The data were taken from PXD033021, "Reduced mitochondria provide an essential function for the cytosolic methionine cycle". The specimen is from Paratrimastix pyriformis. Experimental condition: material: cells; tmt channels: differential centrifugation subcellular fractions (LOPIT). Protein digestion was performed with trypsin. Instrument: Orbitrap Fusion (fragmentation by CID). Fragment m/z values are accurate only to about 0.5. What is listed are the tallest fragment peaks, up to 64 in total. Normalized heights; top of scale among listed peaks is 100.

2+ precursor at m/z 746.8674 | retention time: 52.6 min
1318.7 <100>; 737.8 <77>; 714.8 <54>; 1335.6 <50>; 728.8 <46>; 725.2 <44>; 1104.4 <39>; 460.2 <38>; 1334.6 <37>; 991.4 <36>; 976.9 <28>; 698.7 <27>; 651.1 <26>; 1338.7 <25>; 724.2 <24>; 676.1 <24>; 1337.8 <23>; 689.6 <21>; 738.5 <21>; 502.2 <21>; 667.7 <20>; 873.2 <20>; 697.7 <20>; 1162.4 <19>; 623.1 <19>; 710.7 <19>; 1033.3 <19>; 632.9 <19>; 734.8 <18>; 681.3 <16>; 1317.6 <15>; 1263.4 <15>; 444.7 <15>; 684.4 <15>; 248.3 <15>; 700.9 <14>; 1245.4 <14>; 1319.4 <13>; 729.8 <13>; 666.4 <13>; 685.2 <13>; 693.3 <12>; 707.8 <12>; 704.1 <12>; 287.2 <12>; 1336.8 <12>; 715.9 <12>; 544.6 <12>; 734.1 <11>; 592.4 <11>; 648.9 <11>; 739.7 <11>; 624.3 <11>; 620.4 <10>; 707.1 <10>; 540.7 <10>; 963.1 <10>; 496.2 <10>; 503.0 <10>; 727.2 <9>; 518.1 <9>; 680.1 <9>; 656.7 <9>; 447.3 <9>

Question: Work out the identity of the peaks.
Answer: 502.2 is y4+, 873.2 is y8+, 1033.3 is y9+, 1162.4 is y10+, 460.2 is b2+, 620.4 is b3+, 734.1 is b5+, 991.4 is b7+, 1104.4 is b8+, 1318.7 is b10+, 737.8 is precursor-H2O++

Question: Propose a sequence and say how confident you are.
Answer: [TMT6plex]-TEC[Carbamidomethyl]GGQELVDR 0.99

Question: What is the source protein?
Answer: Tyrosine-protein kinase ephrin type A/B receptor-like domain-containing protein (PAPYR_7820, A0ABQ8UHI0), residues 769 to 779.

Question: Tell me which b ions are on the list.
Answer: b2, b3, b5, b7, b8 and b10.

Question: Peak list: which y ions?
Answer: y4, y8, y9 and y10.

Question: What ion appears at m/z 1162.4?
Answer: The ion y10+ accounts for m/z 1162.4: the last 10 residues (ECGGQELVDR), charge 1+.